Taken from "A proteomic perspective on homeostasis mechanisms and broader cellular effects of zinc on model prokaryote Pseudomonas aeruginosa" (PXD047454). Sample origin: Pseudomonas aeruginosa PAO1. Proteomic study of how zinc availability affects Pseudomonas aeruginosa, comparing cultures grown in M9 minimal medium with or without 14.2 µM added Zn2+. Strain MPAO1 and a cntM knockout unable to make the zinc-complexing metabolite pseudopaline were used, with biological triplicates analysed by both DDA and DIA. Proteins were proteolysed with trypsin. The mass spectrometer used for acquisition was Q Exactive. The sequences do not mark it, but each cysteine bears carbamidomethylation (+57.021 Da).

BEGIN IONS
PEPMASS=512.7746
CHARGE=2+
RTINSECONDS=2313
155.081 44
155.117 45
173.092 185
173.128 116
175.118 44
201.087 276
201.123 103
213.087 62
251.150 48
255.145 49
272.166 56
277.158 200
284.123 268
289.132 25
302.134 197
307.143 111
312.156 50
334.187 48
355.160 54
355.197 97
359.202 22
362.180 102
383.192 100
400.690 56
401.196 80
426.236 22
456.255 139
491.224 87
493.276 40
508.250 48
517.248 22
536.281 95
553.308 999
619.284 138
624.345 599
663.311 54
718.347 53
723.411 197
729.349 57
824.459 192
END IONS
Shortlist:
  AETVAPPSPR 99%
Formula: C44H73N13O15
Calculated mass: 1023.5349 Da
Matched intensity: 73%
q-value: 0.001
Protein: Nonspecific ribonucleoside hydrolase (nuh, Q9I6Y9)
Position in protein: 31-40
Organism: Pseudomonas aeruginosa
Cleavage: one end was not made by the enzyme
Residues the ladder does not order: A1-E2, S8-P9
Peaks accounted for:
175.118  y1
359.202  y3
456.255  y4
553.308  y5
277.158  y5(2+)
624.345  y6
723.411  y7
824.459  y8
201.087  b2
302.134  b3
255.145  y2-17
536.281  y5-17
284.123  b3-18
383.192  b4-18
173.092  a2
173.128  int TV-28
201.123  int TV